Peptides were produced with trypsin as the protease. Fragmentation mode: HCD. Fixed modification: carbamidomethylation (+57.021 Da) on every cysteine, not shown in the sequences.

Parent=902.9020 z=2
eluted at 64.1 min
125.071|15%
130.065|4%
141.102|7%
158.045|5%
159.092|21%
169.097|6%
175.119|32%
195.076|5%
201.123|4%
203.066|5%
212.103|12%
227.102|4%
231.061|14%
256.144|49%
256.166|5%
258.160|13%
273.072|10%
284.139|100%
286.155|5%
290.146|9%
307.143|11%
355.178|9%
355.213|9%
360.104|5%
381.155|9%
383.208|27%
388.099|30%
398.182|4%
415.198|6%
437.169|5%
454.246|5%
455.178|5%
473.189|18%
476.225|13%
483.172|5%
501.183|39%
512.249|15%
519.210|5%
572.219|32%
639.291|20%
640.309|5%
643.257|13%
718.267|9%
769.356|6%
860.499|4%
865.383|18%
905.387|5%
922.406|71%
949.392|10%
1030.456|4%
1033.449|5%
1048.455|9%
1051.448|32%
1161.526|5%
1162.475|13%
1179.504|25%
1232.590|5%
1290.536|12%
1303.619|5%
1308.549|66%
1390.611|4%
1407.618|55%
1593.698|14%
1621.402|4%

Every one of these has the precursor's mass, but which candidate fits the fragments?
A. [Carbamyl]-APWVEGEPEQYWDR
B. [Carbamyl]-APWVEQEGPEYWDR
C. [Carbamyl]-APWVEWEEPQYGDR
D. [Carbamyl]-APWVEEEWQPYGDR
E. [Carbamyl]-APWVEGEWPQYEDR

B, peptide [Carbamyl]-APWVEQEGPEYWDR.

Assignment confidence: 99%
Ion assignments:
ion	m/z
imm. W	159.092
y1	175.119
b2	212.103
internal PE	227.102
internal PW-CO	256.144
internal WV-CO	258.160
internal PW	284.139
internal WV	286.155
y2	290.146
internal PWV	383.208
b3	398.182
internal WVE	415.198
y3	476.225
internal PWVE	512.249
y4	639.291
internal PWVEQ	640.309
internal PWVEQE	769.356
y6	865.383
y7-NH3	905.387
y7	922.406
y8	1051.448
y9-NH3	1162.475
y9	1179.504
y10-H2O	1290.536
y10	1308.549
y11	1407.618
y12	1593.698